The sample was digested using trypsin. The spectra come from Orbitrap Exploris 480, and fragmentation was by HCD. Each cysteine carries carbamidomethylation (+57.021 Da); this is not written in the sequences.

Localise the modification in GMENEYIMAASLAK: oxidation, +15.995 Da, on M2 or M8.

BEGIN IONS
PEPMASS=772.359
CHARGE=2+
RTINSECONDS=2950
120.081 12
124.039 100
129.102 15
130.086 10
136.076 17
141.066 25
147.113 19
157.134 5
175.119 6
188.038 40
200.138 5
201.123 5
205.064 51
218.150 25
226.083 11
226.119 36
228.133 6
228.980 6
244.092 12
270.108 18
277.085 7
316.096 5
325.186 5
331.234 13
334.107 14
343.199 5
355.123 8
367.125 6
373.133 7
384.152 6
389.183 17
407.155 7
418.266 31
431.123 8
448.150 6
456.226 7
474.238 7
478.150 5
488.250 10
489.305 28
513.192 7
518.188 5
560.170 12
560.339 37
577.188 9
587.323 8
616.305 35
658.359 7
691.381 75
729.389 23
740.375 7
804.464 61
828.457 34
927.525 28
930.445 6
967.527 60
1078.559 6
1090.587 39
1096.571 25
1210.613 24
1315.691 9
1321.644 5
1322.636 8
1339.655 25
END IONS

Looking at y7 at 691.381, y8 at 804.464 and y9 at 967.527, the match is with M2, not with M8. Modified at M2: GM[Oxidation]ENEYIMAASLAK.

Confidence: 0.99
Fragment ions: 129.102 is y1-H2O | 130.086 is y1-NH3 | 136.076 is imm Y | 141.066 is b2-CH4SO | 147.113 is y1 | 200.138 is y2-H2O | 201.123 is y2-NH3 | 205.064 is b2 | 218.150 is y2 | 226.083 is int. EN-H2O | 244.092 is int. EN | 270.108 is b3-CH4SO | 277.085 is int. M[Oxidation]E | 316.096 is b3-H2O | 331.234 is y3 | 334.107 is b3 | 343.199 is int. AASL | 355.123 is int. ENE-H2O | 373.133 is int. ENE | 384.152 is b4-CH4SO | 407.155 is int. NEY | 418.266 is y4 | 431.123 is b4-NH3 | 448.150 is b4 | 489.305 is y5 | 513.192 is b5-CH4SO | 560.170 is b5-NH3 | 560.339 is y6 | 577.188 is b5 | 691.381 is y7 | 804.464 is y8 | 967.527 is y9 | 1078.559 is y10-H2O | 1096.571 is y10 | 1210.613 is y11 | 1321.644 is y12-H2O | 1322.636 is y12-NH3 | 1339.655 is y12